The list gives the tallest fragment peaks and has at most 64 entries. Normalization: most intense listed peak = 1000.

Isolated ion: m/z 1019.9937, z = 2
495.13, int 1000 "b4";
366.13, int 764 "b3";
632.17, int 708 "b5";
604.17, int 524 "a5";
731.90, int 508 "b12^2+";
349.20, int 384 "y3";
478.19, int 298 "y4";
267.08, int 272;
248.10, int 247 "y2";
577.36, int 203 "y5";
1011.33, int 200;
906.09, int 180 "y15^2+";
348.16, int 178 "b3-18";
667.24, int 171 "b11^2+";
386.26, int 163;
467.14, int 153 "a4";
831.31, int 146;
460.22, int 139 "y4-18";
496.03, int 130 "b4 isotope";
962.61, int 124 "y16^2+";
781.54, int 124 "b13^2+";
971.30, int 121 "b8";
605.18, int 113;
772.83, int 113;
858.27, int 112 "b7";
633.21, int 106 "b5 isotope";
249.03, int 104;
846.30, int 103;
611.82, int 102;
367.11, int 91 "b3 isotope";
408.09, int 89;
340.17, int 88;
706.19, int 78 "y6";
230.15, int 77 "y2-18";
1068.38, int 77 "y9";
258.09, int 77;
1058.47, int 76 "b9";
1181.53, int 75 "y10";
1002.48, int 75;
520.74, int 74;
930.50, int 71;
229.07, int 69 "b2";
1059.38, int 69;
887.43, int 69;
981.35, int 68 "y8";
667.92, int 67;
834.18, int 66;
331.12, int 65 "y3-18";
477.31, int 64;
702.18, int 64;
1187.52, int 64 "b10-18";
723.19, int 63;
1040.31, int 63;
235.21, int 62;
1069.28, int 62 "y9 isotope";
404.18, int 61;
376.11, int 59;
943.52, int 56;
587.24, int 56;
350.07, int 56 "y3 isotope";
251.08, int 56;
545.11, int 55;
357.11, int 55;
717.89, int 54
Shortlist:
* DLHEHPELSFQEVETTK | 99%
Elemental formula: C89H135N23O32 | Precursor error: +4.2 ppm | Share of listed intensity explained: 71% | Bond coverage: 13 of 16 | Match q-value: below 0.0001 | Protein: N-acetylcysteine deacetylase (scmP, P54955) | Precursor neutral mass: 2037.973 Da

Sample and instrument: Sample origin: Bacillus subtilis subsp. subtilis NCIB 3610 = ATCC 6051 = DSM 10. The proteins underwent trypsin digestion. MS/MS fragmentation: HCD. Fragment m/z values are accurate only to about 0.5.